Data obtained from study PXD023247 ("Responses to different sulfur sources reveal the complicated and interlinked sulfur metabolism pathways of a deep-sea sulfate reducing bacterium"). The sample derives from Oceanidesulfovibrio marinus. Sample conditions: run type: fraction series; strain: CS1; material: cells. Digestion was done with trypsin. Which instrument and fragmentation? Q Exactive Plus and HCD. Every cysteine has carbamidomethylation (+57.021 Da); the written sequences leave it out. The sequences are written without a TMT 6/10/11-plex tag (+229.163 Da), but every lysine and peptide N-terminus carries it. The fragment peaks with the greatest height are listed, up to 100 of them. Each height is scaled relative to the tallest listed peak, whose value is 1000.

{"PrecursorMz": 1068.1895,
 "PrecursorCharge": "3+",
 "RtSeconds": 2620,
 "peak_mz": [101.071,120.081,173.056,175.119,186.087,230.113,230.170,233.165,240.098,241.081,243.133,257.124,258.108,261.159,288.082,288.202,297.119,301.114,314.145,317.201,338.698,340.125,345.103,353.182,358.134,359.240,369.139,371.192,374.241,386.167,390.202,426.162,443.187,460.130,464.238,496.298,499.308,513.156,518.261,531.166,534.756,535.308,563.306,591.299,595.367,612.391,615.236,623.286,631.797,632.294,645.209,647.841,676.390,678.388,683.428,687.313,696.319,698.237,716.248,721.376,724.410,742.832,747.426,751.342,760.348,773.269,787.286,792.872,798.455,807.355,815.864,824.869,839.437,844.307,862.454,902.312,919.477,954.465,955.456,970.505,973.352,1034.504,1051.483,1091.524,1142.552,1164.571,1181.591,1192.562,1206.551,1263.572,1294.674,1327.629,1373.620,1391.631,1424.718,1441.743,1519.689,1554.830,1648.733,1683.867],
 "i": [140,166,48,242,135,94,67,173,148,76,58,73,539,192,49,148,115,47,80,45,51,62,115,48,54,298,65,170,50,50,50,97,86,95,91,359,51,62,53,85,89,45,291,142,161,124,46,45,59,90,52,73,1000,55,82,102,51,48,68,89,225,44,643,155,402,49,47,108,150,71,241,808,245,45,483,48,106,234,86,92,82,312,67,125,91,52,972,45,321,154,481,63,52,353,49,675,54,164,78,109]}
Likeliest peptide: SM[+15.9949]VIADGDGDGQQEIFIINDDEVHALR (0.99)
Mods: oxidation on M2
Elemental formula: C133[13C]4H217N36[15N]O49S
Monoisotopic mass: 3201.5451 Da
Share of listed intensity explained: 78%
Measured neutral mass: 3201.547 Da
Order not fixed by the main ion series: none
Fragment ions: b4 = 676.390, y10 = 1181.591, y12 = 1441.743, b5 = 747.426, internal QE = 258.108, b6 = 862.454, y11 = 1294.674, y4 = 496.298, b12 = 1391.631, b10 = 1206.551, b8 = 1034.504, y3 = 359.240, b3 = 563.306, y7 = 839.437, y1 = 175.119, y8 = 954.465, y6 = 724.410, internal IF = 261.159, internal IF-CO = 233.165, internal QEI = 371.192, imm. F = 120.081, y13 = 1554.830, y5 = 595.367, b11 = 1263.572, b6-CH4SO = 798.455, y2 = 288.202, internal QE-H2O = 240.098, y10^2+ = 591.299, imm. Q = 101.071, internal GQ = 186.087, b9 = 1091.524, b4-CH4SO = 612.391, internal NDD = 345.103, y14 = 1683.867, b7 = 919.477, internal QE-CO = 230.113, y16^2+ = 970.505, b2 = 464.238, y20^2+ = 1142.552, y9^2+ = 534.756, y12^2+ = 721.376, internal GQQE = 443.187, b5-CH4SO = 683.428, internal GQQ = 314.145, b14 = 1648.733, internal QQ = 257.124, y11^2+ = 647.841, y9-NH3 = 1051.483, tag ion = 230.170, b12-CH4SO = 1327.629, internal EI = 243.133, b13 = 1519.689, internal GDGQ = 358.134, internal QEIF = 518.261, y10-NH3 = 1164.571, b12-H2O = 1373.620, b3-CH4SO = 499.308, internal IFI = 374.241, internal EIF = 390.202, internal QQE = 386.167, y12-NH3 = 1424.718, internal DGD = 288.082, internal DG = 173.056, internal QEI-H2O = 353.182, internal DGQ = 301.114, b1 = 317.201, a3 = 535.308